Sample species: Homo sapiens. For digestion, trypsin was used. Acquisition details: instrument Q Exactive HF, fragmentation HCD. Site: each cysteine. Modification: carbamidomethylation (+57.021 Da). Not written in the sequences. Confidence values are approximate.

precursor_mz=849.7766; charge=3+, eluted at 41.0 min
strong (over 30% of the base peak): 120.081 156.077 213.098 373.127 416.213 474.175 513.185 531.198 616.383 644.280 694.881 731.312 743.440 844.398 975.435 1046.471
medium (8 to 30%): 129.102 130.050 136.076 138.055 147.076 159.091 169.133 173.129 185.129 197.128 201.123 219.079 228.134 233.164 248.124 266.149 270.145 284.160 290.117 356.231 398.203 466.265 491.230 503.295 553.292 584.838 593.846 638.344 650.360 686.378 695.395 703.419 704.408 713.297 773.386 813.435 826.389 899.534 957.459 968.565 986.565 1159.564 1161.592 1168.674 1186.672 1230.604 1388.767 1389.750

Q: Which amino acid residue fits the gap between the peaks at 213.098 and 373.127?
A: The gap equals 160.029 and corresponds to cysteine (C) with carbamidomethylation, which has a residue mass of 160.031.

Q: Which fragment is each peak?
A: 531.198 y5, 731.312 y7, 156.077 y1, 120.081 imm(F), 644.280 y6, 373.127 y3, 213.098 y2, 844.398 y8, 616.383 b5, 975.435 y9, 1046.471 y10, 474.175 y4, 513.185 y5-H2O, 694.881 b13++, 899.534 b8, 584.838 b11-H2O++, 1168.674 b11-H2O, 703.419 b6, 1388.767 b13, 986.565 b9, 593.846 b11++, 284.160 internal SPV, 1186.672 b11, 201.123 internal IS, 713.297 y7-H2O, 503.295 b4, 1159.564 y11, 686.378 b6-NH3, 968.565 b9-H2O, 185.129 internal AL, 650.360 b12-H2O++, 228.134 internal NI, 266.149 internal SPV-H2O, 356.231 b3, 290.117 internal SMA, 173.129 internal IS-CO, 826.389 y8-H2O, 1230.604 y12, 957.459 y19-H2O++, 197.128 internal PV, 219.079 internal SM, 169.133 internal PV-CO

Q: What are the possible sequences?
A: KNIFISPVSISMALAMLSLGTCGH (prob. 0.99)

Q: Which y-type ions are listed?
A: y1, y2, y3, y4, y5, y6, y7, y8, y9, y10, y11 and y12.

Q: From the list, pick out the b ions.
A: b3, b4, b5, b6, b8, b9, b11 and b13.

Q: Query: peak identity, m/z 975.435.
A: Ion y9 is the peak at m/z 975.435: the last 9 residues (MLSLGTCGH), charge 1+.

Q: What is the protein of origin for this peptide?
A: Corticosteroid-binding globulin (SERPINA6, P08185), residues 61 to 84.